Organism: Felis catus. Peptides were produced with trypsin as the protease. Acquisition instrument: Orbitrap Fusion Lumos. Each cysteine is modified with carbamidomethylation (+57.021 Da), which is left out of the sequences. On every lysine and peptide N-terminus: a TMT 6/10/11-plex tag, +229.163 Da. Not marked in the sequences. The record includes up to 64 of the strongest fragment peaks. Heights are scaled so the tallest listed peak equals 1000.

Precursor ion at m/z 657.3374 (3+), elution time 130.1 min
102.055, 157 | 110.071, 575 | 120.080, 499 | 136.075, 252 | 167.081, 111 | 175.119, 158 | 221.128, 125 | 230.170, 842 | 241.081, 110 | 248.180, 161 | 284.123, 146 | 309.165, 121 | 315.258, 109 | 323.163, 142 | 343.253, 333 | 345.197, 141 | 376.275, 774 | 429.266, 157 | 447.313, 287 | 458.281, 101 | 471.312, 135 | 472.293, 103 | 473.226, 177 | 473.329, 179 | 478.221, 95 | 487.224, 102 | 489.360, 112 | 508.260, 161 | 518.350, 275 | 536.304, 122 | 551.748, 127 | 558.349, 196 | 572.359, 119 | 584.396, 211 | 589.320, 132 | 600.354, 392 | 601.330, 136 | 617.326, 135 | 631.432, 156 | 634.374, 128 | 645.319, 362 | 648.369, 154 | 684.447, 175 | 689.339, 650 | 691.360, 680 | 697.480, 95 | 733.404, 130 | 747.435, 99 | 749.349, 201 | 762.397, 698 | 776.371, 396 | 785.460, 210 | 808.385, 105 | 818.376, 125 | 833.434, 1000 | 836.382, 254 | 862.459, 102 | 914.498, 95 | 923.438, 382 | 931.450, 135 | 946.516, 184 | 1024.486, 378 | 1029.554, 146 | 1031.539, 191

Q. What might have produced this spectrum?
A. AQFDAALTFSPSQMAR (very strong, 99%)

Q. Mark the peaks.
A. 120.080 -> F immonium, 175.119 -> y1+, 230.170 -> intact tag, 429.266 -> b2+, 689.339 -> y6+, 691.360 -> b4+, 762.397 -> b5+, 776.371 -> y7+, 833.434 -> b6+, 923.438 -> y8+, 946.516 -> b7+, 1024.486 -> y9+, 1029.554 -> b8-H2O+
Likely also present: AIVAIENPADVSVISSR, 3+, precursor 657.38. Ions: 584.396 -> b4+, 648.369 -> y6+, 697.480 -> b5+, 747.435 -> y7+, 862.459 -> y8+